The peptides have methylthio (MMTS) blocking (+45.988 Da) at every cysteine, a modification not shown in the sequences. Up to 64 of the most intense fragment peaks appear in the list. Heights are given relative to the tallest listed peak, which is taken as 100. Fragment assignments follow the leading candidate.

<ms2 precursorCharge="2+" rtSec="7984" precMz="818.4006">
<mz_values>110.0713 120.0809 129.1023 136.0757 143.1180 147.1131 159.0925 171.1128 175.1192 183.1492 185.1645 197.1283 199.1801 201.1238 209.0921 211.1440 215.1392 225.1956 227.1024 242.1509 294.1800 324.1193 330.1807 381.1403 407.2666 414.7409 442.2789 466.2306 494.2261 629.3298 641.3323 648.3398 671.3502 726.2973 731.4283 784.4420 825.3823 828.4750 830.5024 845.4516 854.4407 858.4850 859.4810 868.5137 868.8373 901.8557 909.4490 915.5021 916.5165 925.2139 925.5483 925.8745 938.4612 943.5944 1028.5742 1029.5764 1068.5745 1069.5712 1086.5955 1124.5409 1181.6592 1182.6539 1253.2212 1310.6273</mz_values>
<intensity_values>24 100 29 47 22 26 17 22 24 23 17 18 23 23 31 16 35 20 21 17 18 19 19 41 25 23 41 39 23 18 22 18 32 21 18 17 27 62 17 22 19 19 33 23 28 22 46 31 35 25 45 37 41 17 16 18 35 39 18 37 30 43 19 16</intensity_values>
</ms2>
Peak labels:
- 175.1192: y1
- 825.3823: y7
- 938.4612: y8
- 1124.5409: y9
- 1310.6273: y10
- 197.1283: b2
- 159.0925: imm W
Candidate sequences:
  VPEWWLVTLGCMR: 0.90
Mods: only the fixed ones; Chemical formula: C75H114N18O17S3; Mass error: +5.8 ppm; Cleavages seen: 6 of 12; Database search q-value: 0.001; Neutral mass: 1634.787 Da; Residues whose order the peaks leave open: V1-P2, V7-M12

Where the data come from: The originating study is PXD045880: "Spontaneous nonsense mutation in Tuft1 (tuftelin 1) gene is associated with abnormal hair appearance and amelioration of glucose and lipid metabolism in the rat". The specimen is from Rattus norvegicus. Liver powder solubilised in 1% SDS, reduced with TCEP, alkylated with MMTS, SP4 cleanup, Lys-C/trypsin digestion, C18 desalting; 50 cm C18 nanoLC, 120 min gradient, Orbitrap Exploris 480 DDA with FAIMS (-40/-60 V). Sample details: strain: BXH6 recombinant inbred; material: liver; genotype: wild type. Proteolysis: trypsin. Peptides were fragmented with HCD and the spectra were recorded on Orbitrap Exploris 480.